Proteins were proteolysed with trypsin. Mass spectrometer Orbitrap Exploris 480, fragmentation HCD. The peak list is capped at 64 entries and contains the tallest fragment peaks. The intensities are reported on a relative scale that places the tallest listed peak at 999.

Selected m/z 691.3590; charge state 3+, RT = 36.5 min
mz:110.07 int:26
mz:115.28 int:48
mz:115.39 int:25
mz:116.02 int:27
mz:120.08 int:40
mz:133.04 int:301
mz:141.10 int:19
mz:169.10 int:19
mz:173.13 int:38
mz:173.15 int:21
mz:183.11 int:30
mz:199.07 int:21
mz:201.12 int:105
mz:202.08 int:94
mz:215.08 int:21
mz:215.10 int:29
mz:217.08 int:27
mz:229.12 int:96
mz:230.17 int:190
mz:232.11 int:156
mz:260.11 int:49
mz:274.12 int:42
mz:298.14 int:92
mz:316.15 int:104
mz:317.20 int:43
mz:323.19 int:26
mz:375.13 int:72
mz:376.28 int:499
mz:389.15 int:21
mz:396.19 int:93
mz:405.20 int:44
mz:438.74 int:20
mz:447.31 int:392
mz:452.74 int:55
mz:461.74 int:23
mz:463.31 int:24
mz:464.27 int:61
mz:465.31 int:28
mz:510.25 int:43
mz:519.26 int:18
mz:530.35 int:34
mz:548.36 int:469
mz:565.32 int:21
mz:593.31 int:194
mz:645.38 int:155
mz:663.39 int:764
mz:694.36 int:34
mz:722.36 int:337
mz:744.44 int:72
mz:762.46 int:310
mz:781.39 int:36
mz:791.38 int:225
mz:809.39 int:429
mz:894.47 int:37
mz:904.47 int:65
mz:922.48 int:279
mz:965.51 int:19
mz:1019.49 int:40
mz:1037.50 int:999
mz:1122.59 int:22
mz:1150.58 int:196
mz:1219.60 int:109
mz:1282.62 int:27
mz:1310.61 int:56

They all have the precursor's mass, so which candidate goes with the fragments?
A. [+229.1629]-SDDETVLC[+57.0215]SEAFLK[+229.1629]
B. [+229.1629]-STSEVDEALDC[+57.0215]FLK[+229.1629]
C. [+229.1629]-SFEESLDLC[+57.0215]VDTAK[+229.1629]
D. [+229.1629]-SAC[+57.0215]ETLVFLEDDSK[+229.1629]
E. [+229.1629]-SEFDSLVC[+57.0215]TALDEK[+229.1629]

Option C: [+229.1629]-SFEESLDLC[+57.0215]VDTAK[+229.1629]. For the b and y ions, the match counts are 2 for A, 2 for B, 15 for C, 3 for D and 3 for E.

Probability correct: 99%
Fragment assignments:
1037.50 → b7
663.39 → y4
376.28 → y1
548.36 → y3
809.39 → b5
447.31 → y2
722.36 → b4
762.46 → y5
133.04 → immonium C(cam)
922.48 → b6
791.38 → b5-18
1150.58 → b8
593.31 → b3
230.17 → intact tag
232.11 → internal C[+57.0215]V-28
645.38 → y4-18
201.12 → internal SL
316.15 → internal SLD
229.12 → internal LD
298.14 → internal SLD-18
744.44 → y5-18
375.13 → internal C[+57.0215]VD
904.47 → b6-18
464.27 → b2
1310.61 → b9
260.11 → internal C[+57.0215]V
317.20 → b1
274.12 → internal LC[+57.0215]
120.08 → immonium F
1019.49 → b7-18
173.13 → internal SL-28
894.47 → a6
781.39 → a5
694.36 → a4
530.35 → y3-18
183.11 → internal SL-18
215.10 → internal VD
217.08 → internal ES
1282.62 → a9
323.19 → y4-18(2+)
461.74 → y6(2+)
1122.59 → a8
389.15 → internal DLC[+57.0215]
199.07 → internal ES-18
565.32 → a3